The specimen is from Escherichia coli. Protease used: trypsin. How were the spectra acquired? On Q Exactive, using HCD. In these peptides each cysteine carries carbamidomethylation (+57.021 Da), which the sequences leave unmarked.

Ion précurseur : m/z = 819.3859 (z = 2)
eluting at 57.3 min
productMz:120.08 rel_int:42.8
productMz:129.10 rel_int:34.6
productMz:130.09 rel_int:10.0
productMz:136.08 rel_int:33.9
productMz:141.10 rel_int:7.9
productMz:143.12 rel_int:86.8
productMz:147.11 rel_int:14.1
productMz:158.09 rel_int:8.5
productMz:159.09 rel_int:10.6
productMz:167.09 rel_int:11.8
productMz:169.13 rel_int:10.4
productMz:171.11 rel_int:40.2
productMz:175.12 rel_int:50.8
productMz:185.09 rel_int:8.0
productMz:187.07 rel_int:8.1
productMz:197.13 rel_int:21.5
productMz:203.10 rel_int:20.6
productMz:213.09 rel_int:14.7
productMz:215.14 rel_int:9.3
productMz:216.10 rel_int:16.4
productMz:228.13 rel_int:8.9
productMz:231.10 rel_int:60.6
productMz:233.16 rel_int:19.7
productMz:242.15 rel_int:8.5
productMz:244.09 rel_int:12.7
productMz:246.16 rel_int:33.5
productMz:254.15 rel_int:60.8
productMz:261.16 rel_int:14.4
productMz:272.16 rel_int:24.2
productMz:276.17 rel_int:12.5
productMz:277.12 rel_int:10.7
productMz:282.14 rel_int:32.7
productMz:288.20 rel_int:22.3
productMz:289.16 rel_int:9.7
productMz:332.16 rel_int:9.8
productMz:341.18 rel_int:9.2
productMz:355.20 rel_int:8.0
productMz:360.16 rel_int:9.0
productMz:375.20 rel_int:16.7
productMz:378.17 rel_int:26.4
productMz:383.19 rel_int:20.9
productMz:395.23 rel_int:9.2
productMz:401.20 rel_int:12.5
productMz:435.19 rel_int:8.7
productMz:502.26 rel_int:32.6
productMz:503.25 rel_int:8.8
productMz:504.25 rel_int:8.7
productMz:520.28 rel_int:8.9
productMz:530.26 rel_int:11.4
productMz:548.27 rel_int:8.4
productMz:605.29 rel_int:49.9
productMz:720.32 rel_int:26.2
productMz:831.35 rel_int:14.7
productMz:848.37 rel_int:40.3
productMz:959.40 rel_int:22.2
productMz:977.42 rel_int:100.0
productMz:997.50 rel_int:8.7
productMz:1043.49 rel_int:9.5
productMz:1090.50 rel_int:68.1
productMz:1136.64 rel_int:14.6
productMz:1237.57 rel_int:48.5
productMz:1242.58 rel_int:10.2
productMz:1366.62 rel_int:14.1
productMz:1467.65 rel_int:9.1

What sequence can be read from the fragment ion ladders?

Since the precursor at m/z 819.3859 has charge 2+, its neutral mass is 1636.757 Da.

Reading from the C-terminal end, the y series starts at water plus a proton (19.018):
y1 175.12: +156.10 = R
y2 246.16: +71.04 = A
y3 375.20: +129.04 = E
y4 504.25: +129.05 = E
y5 605.29: +101.04 = T
y6 720.32: +115.03 = D
y7 848.37: +128.05 = Q
y8 977.42: +129.05 = E
y9 1090.50: +113.08 = L/I
y10 1237.57: +147.07 = F
y11 1366.62: +129.05 = E
y12 1467.65: +101.03 = T
From the last y ion up to MH+: 170.11 = perhaps A + V, or G + L/I (order unknown)

Reading from the N-terminal end, the b series starts at a proton (1.007):
b2 171.11: +170.10 = perhaps A + V, or G + L/I (order unknown)
b3 272.16: +101.05 = T
b4 401.20: +129.04 = E
b5 548.27: +147.07 = F

Combined: <170.10>TEFLEQDTEEAR. These steps give only the mass of each gap. Read L as L or I.

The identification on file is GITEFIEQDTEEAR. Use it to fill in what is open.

GI weighs 170.106, for the gap of 170.10.
The peptide's calculated mass is 1636.758 Da.

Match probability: 0.99
Identified fragments: 977.42: y8, 143.12: a2, 1090.50: y9, 254.15: b3-H2O, 231.10: int(TE), 175.12: y1, 605.29: y5, 1237.57: y10, 120.08: F immonium, 848.37: y7, 171.11: b2, 246.16: y2, 378.17: int(TEF), 720.32: y6, 272.16: b3, 959.40: y8-H2O, 197.13: int(IT-H2O), 383.19: b4-H2O, 203.10: int(TE-CO), 233.16: int(FI-CO), 375.20: y3, 216.10: int(QD-CO), 213.09: int(TE-H2O), 831.35: y7-NH3, 261.16: int(FI), 1366.62: y11, 244.09: int(QD), 401.20: b4, 530.26: b5-H2O, 277.12: int(EF), 215.14: int(IT), 1467.65: y12, 360.16: int(TEF-H2O), 520.28: a5, 504.25: y4, 158.09: y1-NH3, 548.27: b5